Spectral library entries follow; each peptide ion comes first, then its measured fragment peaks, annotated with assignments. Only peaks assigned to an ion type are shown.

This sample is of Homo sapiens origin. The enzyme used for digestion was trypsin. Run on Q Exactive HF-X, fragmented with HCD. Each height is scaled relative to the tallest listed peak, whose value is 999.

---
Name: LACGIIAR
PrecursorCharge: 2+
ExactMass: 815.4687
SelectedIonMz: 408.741
ions:
- [86.0969, 999, "immonium L/I"]
- [157.1331, 264, "a2"]
- [175.1186, 108, "y1"]
- [185.1281, 161, "b2"]
- [199.1801, 161, "int. II-CO"]
- [227.1746, 52, "int. II"]
- [359.2397, 41, "y3"]
- [529.3456, 45, "y5"]
- [632.3540, 232, "y6"]
- [703.3909, 98, "y7"]
Estimated probability: 99%